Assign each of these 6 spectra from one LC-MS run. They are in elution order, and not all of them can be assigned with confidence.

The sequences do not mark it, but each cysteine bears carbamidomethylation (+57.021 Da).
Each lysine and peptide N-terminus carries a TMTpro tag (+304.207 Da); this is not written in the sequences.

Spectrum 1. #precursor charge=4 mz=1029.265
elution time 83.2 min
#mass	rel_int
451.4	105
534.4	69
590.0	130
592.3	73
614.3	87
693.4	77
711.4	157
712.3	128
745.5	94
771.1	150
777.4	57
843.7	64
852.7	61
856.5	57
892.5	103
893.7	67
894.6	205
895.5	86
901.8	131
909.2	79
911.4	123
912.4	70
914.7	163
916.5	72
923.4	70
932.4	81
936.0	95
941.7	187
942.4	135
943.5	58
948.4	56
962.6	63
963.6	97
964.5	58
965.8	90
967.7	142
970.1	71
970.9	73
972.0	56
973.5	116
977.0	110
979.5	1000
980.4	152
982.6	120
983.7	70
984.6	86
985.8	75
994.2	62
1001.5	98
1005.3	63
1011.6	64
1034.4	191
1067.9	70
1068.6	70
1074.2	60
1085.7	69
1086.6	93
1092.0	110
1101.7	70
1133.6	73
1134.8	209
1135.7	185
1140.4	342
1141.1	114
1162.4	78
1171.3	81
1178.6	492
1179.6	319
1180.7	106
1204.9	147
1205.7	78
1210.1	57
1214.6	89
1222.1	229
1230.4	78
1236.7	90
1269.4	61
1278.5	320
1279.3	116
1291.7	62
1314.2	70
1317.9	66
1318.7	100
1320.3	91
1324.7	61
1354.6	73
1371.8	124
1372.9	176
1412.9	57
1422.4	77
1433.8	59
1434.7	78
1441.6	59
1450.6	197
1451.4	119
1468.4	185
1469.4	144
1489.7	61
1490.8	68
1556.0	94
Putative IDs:
- SSLTYGTAEGTWFEPN[Deamidated]HRPQDAALPVAAEPYLYR isolated at M+1 (moderate)
- SSLTYGTAEGTWFEPNHRPQ[Deamidated]DAALPVAAEPYLYR isolated at M+1 (very weak)
Protein: Isoform 2 of C-terminal-binding protein 2 (CTBP2, P56545-2); Residues: 39-72; Measured neutral mass: 4113.031 Da (M+1 peak)
Peak annotations for the leading candidate: y4 at 614.3, y5 at 711.4, y7 at 911.4, y8 at 982.6, y10 at 1178.6, y10²⁺ at 590.0, y11 at 1291.7, y13 at 1433.8, y17²⁺ at 965.8, y18²⁺ at 1034.4, y20²⁺ at 1140.4, y21²⁺ at 1204.9, y22²⁺ at 1278.5, y23³⁺ at 914.7, y25²⁺ at 1450.6, y30³⁺ at 1141.1, b3 at 592.3, b5 at 856.5, b8 at 1085.7, b9 at 1214.6, b23³⁺ at 941.7, b24²⁺ at 1468.4, b24³⁺ at 979.5, b11-H2O at 1354.6, y3 or a2 at 451.4, y19²⁺ or b28³⁺ at 1092.0, y7 13C at 912.4, y8 13C at 983.7, y10 13C at 1179.6

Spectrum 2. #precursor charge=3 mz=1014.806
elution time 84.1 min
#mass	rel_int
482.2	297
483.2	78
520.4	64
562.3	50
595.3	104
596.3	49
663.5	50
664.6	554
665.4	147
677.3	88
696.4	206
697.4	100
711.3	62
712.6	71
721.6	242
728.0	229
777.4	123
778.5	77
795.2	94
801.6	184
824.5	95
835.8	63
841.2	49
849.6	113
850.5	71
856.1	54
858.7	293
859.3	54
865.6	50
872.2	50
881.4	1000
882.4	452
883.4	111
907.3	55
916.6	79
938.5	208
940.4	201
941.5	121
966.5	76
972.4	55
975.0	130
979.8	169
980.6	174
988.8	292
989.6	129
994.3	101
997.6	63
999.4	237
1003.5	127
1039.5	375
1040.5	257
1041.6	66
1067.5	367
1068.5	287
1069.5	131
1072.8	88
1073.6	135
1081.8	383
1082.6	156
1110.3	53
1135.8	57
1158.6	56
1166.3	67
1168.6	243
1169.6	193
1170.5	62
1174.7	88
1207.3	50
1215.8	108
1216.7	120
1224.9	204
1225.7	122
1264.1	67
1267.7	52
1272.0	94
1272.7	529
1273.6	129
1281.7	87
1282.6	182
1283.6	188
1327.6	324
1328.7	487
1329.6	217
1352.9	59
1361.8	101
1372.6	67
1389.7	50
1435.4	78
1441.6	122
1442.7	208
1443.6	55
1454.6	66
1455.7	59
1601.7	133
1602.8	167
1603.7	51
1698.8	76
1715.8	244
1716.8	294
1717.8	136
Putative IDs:
- QETNYVENN[Deamidated]GFNPYWGQTLCFR (moderate)
- QETNYVEN[Deamidated]NGFNPYWGQTLCFR (very weak)
Localization is not certain.
Protein: 1-phosphatidylinositol 4,5-bisphosphate phosphodiesterase delta-4 (PLCD4, Q9BRC7); Residues: 669-690; Measured neutral mass: 3041.396 Da
Peak annotations for the leading candidate: y3 at 482.2, y4 at 595.3, y5 at 696.4, y6 at 824.5, y7 at 881.4, y8 at 1067.5, y10 at 1327.6, y10²⁺ at 664.6, y11 at 1441.6, y11²⁺ at 721.6, y12²⁺ at 795.2, b2 at 562.3, b3 at 663.5, b4 at 777.4, b5 at 940.4, b6 at 1039.5, b7 at 1168.6, b8 at 1282.6, b10 at 1454.6, b11 at 1601.7, b11²⁺ at 801.6, b12 at 1715.8, b12²⁺ at 858.7, b14²⁺ at 988.8, b15²⁺ at 1081.8, b12-NH3 at 1698.8, b12-H2O²⁺ at 849.6, y3 13C at 483.2, y4 13C at 596.3, y5 13C at 697.4, b4 13C at 778.5, y7 13C at 882.4, b5 13C at 941.5, b6 13C at 1040.5, y8 13C at 1068.5, b7 13C at 1169.6, b10 13C at 1455.7, b12 13C at 1716.8

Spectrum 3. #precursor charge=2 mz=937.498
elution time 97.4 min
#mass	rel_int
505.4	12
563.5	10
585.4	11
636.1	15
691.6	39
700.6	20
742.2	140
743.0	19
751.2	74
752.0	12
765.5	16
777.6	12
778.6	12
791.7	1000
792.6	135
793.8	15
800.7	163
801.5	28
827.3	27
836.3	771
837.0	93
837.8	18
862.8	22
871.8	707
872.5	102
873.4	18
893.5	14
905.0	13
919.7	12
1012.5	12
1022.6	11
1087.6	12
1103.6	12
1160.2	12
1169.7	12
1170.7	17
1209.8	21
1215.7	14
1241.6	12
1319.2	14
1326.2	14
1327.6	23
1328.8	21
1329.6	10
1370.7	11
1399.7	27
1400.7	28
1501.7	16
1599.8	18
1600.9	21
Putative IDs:
- TVFIQEFTETVAAN (strong)
Chemical formula: C79[13C]7H133N17[15N]2O27; Share of listed intensity explained: 1%; Protein: Arrestin-C (ARR3, P36575); Residues: 249-262; Measured neutral mass: 1872.981 Da; Residues the ladder does not order: T1-E9, T10-N14
Peak annotations: b9 at 1399.7, b9 13C at 1400.7

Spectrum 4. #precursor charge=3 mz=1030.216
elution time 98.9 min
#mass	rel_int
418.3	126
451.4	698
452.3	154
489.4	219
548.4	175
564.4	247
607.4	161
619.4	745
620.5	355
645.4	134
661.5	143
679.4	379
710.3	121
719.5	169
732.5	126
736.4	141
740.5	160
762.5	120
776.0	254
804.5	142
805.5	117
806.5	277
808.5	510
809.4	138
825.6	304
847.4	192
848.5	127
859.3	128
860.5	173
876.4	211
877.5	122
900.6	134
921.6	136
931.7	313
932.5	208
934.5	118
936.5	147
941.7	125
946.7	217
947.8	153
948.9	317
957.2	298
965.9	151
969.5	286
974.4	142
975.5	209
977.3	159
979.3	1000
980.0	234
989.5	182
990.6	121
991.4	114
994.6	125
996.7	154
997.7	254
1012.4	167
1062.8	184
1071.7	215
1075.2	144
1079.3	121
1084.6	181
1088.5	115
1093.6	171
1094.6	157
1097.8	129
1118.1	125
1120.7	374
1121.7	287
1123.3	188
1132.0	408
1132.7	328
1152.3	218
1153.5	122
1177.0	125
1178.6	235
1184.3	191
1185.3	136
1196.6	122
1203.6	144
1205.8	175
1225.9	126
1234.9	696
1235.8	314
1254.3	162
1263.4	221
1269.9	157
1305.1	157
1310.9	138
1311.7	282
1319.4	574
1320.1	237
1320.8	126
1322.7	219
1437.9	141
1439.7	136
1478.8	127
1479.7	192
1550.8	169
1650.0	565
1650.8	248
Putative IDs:
- AGVLSQADYLN[Deamidated]LVQCETLEDLK (strong)
Chemical formula: C123[13C]14H224N28[15N]4O45S; Share of listed intensity explained: 31%; Protein: V-type proton ATPase subunit d 1 (ATP6V0D1, P61421); Residues: 25-46; Measured neutral mass: 3087.626 Da; Residues the ladder does not order: A1-L4, D8-L10, E16-T17
Peak annotations: y1 at 451.4, y2 at 564.4, y3 at 679.4, y4 at 808.5, y5 at 921.6, y8 at 1311.7, y9 at 1439.7, b4 at 645.4, b5 at 732.5, b6 at 860.5, b7 at 931.7, b10 at 1322.7, b11 at 1437.9, b11²⁺ at 719.5, b12 at 1550.8, b12²⁺ at 776.0, b13 at 1650.0, b13²⁺ at 825.6, b15²⁺ at 969.5, b17²⁺ at 1084.6, b19²⁺ at 1205.8, b20²⁺ at 1263.4, b20-H2O²⁺ at 1254.3, b21-H2O²⁺ at 1310.9, y1 13C at 452.3, y4 13C at 809.4, b7 13C at 932.5, b13 13C at 1650.8

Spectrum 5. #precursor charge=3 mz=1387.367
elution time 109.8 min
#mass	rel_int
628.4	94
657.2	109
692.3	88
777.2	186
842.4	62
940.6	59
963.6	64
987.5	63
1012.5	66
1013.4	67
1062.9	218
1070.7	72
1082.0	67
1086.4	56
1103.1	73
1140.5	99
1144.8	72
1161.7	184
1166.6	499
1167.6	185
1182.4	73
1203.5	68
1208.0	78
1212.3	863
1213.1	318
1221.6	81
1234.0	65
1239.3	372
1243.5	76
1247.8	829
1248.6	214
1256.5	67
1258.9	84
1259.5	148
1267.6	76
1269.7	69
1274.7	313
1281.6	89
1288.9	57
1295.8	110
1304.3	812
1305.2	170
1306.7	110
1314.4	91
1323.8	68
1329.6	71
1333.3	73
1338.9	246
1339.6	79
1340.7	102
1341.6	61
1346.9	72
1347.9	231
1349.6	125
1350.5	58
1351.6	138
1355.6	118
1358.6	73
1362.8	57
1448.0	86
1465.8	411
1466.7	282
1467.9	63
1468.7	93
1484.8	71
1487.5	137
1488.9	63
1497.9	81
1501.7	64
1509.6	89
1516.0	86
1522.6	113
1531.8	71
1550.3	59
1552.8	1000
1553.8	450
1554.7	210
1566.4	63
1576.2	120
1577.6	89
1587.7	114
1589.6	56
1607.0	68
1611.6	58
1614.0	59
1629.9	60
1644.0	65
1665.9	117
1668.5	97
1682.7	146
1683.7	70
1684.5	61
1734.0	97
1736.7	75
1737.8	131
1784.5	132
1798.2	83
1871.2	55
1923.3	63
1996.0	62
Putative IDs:
- TLYEEAEEANDLSQQVANLAISPTTPGPTWPGDALR isolated at M+1 (strong)
Chemical formula: C176[13C]7H285N45[15N]2O63; Share of listed intensity explained: 53%; Protein: Neurochondrin (NCDN, Q9UBB6); Residues: 427-462; Measured neutral mass: 4159.079 Da (M+1 peak); Residues the ladder does not order: T1-E5, A6-E7, N10-D11, S13-L19, P23-T24, P26-G27, P28-W30, P31-R36
Peak annotations: y6 at 628.4, y9 at 1012.5, y11 at 1166.6, y12 at 1267.6, y14 at 1465.8, y15 at 1552.8, y15²⁺ at 777.2, y16 at 1665.9, y17 at 1736.7, y24²⁺ at 1239.3, y25²⁺ at 1295.8, b5 at 940.6, b7 at 1140.5, b8 at 1269.7, b9 at 1340.7, b12 at 1682.7, b19²⁺ at 1212.3, b20²⁺ at 1247.8, b21²⁺ at 1304.3, b22²⁺ at 1347.9, y13-NH3 at 1351.6, b22-H2O²⁺ at 1338.9, b28-H2O²⁺ at 1614.0, y11 13C at 1167.6, b9 13C at 1341.6, y14 13C at 1466.7, y15 13C at 1553.8, b12 13C at 1683.7

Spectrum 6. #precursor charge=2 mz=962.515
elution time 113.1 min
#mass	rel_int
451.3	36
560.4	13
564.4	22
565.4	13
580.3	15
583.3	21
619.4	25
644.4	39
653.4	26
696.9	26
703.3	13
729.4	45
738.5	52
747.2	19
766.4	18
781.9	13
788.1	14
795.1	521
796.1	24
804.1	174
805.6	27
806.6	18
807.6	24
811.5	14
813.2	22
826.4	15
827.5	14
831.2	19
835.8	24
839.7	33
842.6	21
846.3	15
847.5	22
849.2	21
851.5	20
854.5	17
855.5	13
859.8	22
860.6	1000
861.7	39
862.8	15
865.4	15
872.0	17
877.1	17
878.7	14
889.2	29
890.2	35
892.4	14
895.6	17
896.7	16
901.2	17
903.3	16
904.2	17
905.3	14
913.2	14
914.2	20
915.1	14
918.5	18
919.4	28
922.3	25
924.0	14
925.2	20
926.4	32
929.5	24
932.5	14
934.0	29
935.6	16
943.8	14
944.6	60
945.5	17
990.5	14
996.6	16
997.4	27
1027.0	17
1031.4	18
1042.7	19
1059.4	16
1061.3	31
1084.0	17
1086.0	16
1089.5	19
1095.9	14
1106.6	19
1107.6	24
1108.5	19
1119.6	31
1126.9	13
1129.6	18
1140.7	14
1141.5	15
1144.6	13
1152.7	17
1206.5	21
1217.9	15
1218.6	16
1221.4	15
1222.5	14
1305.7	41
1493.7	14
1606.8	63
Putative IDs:
- ELDSGLAESVSTLIW (strong)
Chemical formula: C80[13C]7H139N17[15N]2O29; Share of listed intensity explained: 12%; Protein: IST1 homolog (IST1, P53990); Residues: 91-105; Measured neutral mass: 1923.015 Da; Residues the ladder does not order: E1-L6, A7-E8, S11-L13, I14-W15
Peak annotations: y5 at 619.4, y7 at 805.6, b6 at 919.4, b8 at 1119.6, b9 at 1206.5, b10 at 1305.7, b13 at 1606.8, b13²⁺ at 804.1, b3-H2O at 644.4, y7 13C at 806.6

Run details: The sample derives from Homo sapiens. Sample conditions: material: retina (macular punch inferior to fovea); mixed in multiplex: post-mortem interval 12 h and 18 h, 7 donors; fraction: high pH fraction 26% acetonitrile. Proteolysis was carried out with trypsin. Run on Orbitrap Eclipse, fragmented with CID. Fragment tolerance: 0.5 m/z.